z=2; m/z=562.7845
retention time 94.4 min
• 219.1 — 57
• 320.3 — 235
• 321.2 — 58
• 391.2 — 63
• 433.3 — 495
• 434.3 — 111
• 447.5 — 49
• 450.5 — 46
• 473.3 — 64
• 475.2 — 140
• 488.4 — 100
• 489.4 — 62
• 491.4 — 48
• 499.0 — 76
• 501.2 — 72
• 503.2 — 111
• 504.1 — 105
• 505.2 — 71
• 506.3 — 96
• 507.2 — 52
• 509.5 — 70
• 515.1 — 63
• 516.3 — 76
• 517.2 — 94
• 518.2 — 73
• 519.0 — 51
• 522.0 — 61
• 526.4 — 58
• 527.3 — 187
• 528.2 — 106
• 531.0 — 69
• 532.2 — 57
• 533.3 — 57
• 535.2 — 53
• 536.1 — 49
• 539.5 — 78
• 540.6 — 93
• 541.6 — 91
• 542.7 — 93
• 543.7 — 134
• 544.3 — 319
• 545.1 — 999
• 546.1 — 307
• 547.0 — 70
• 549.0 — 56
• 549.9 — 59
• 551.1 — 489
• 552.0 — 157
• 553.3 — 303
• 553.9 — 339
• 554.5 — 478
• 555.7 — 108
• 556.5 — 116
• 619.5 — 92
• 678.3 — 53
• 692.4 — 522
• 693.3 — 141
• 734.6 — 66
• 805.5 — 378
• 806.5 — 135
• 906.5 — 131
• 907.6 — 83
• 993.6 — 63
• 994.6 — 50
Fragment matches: 219.1 (y2), 320.3 (y3), 391.2 (b3), 433.3 (y4), 434.3 (y4 13C), 506.3 (b4), 553.9 (precursor-H2O++), 619.5 (y5), 692.4 (b5), 693.3 (b5 13C), 734.6 (y6), 805.5 (b6), 806.5 (b6 13C), 906.5 (b7), 907.6 (b7 13C), 993.6 (b8), 994.6 (b8 13C)
Peptide call: NYLDWLTSI
Conf.: 0.99
Also possible: none in contention
Modified residues: none | Mass error: -0.5 ppm | Intensity explained: 33% | Bond coverage: 6 of 8 | Taxon: Homo sapiens

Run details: The biological source of the sample is Homo sapiens. Recorded for this sample: material: breast cancer cell line chromatin; extract: chromatin immunoprecipitation (RIME). Enzyme: trypsin. How were the spectra acquired? On LTQ Orbitrap Velos, using CID. Fragments were measured at unit resolution, so match them within 0.5 m/z.